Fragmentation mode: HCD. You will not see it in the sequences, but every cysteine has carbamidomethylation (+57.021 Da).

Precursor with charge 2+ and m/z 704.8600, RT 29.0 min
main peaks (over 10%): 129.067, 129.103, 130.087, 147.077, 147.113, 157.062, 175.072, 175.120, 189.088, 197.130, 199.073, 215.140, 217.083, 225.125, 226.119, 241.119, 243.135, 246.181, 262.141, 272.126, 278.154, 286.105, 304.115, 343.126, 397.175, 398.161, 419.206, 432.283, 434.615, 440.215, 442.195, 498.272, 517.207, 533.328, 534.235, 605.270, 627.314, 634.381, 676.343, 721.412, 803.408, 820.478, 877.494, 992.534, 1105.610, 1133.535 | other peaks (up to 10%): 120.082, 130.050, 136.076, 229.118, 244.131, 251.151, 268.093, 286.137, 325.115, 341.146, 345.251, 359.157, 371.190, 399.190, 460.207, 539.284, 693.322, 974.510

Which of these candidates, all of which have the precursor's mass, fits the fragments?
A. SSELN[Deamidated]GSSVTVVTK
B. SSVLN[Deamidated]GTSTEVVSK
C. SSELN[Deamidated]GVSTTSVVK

C
b and y ions matched to peaks: 7 for A, 3 for B and 13 for C.

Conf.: probable, 90%
Ion assignments: y1-H2O = 129.103, y1-NH3 = 130.087, a2 = 147.077, y1 = 147.113, b2-H2O = 157.062, b2 = 175.072, ST internal = 189.088, SE-H2O internal = 199.073, EL-CO internal = 215.140, SE internal = 217.083, EL-H2O internal = 225.125, GVS-H2O internal = 226.119, LN[Deamidated] internal = 229.118, EL internal = 243.135, GVS internal = 244.131, y2 = 246.181, N[Deamidated]GV internal = 272.126, b3-H2O = 286.105, b3 = 304.115, y3 = 345.251, N[Deamidated]GVS internal = 359.157, b4-H2O = 399.190, y4 = 432.283, y5 = 533.328, y6 = 634.381, y7 = 721.412, y8 = 820.478, y9 = 877.494, y10-H2O = 974.510, y10 = 992.534, y11 = 1105.610